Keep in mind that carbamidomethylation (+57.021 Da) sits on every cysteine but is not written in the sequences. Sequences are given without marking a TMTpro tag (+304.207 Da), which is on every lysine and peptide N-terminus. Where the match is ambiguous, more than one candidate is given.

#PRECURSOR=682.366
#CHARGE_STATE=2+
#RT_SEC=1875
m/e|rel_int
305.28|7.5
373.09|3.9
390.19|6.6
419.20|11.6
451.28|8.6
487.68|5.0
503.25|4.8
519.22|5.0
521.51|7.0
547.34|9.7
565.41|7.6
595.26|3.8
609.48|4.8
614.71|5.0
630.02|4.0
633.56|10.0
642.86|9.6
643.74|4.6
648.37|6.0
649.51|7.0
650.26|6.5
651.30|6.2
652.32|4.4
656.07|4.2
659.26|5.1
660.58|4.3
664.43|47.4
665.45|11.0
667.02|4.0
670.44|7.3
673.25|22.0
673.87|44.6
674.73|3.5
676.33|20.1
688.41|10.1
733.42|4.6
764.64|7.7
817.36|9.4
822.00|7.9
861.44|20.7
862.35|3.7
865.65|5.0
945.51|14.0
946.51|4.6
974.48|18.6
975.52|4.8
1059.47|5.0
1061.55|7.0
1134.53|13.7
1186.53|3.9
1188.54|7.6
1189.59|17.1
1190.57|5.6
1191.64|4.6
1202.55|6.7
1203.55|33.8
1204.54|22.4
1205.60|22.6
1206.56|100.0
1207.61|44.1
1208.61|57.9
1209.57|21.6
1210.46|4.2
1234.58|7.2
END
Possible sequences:
1. NQEGQISGAR (99%)
Organism: Homo sapiens
Residues the ladder does not order: G8-A9
Explained peaks: 373.09 is y4-NH3, 390.19 is y4, 419.20 is b1, 503.25 is y5, 519.22 is a2, 547.34 is b2, 648.37 is a3, 659.26 is b3-NH3, 670.44 is y7-H2O, 673.25 is p-H2O(2+), 676.33 is b3, 688.41 is y7, 733.42 is b4, 817.36 is y8, 861.44 is b5, 862.35 is b5 M+1, 945.51 is y9, 974.48 is b6, 975.52 is b6 M+1, 1061.55 is b7, 1189.59 is b9, 1190.57 is b9 M+1

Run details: The sample comes from Homo sapiens. Sample details: strain: HEK293; material: streptavidin pulldown of cell lysate; extract: biotinylated proteins (BASU proximity labelling, streptavidin enrichment); mixed conditions: ZIKV sfRNA-BoxB or control RNA motif, Zika virus or mock infection. The enzyme used for digestion was trypsin. How were the spectra acquired? On Q Exactive HF, using CID. Fragment m/z values are accurate only to about 0.5.